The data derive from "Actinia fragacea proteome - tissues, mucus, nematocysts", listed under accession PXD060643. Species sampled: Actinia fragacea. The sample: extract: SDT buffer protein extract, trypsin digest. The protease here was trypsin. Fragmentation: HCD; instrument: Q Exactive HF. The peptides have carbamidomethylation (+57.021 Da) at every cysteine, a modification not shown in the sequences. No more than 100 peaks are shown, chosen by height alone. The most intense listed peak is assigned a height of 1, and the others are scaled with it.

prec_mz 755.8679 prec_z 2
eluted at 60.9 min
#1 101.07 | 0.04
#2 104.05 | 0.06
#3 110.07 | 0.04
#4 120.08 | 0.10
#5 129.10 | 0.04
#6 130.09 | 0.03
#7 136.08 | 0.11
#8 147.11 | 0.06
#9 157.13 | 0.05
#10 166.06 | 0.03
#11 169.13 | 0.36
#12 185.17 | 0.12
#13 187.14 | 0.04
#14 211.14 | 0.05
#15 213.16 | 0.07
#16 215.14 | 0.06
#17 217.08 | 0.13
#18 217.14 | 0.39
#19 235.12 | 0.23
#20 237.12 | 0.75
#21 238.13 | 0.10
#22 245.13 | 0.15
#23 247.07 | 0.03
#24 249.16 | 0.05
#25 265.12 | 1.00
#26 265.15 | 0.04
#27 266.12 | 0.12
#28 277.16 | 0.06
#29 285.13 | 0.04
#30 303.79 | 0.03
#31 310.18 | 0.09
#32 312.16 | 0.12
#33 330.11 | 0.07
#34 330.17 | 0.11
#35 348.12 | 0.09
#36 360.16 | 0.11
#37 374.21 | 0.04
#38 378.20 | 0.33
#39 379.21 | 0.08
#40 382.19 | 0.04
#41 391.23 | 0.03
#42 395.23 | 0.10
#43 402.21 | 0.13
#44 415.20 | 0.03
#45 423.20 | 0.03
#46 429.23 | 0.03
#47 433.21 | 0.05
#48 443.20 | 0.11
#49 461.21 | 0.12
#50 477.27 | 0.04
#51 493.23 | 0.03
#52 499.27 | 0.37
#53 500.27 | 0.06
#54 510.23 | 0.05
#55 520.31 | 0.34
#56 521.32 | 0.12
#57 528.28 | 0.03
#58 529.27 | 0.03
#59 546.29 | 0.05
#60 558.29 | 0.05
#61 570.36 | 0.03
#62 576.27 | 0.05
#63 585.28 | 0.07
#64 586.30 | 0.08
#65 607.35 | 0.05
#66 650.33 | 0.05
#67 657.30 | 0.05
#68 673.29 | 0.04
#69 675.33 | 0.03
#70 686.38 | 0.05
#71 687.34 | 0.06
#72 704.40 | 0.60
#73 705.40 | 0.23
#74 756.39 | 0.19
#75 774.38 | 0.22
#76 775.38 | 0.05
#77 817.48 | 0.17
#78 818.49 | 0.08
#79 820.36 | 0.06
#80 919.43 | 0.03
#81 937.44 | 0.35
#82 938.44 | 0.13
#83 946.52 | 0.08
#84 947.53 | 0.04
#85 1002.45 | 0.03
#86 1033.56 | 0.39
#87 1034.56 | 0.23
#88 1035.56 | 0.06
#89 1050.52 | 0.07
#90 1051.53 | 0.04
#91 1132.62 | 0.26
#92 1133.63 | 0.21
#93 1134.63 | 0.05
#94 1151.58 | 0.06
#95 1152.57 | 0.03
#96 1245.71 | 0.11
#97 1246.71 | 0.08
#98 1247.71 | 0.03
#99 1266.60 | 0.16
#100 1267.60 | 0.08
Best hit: LMDTLYSTSPHFV
Est. probability: 99%
Formula: C69H103N15O21S
Precursor error: +2.6 ppm
Explained intensity: 34%
Cleavages seen: 10 of 12
Protein: Myosin heavy chain, striated muscle-like isoform X1 (LOC116299520, A0A6P8IE54)
Order taken from the database: L1-M2, F12-V13
Peaks accounted for:
ion	m/z
a2	217.14
y4	499.27
y8	937.44
int(TLY)	378.20
y7	774.38
y11	1266.60
b2	245.13
y3	402.21
y8 13C	938.44
b4	461.21
int(DTL-H2O)	312.16
b4-H2O	443.20
immonium Y	136.08
int(DTL)	330.17
b3	360.16
immonium F	120.08
int(MDT)	348.12
y5	586.30
y11 13C	1267.60
int(TLY) 13C	379.21
y9	1050.52
int(MDT-H2O)	330.11
immonium M	104.05
y6	687.34
y4 13C	500.27
y10	1151.58
y7 13C	775.38
a4	433.21
y9 13C	1051.53
immonium H	110.07
y2	265.15
int(PHF)	382.19
y8-H2O	919.43
y10 13C	1152.57
int(DTLY)	493.23
int(TSPH)	423.20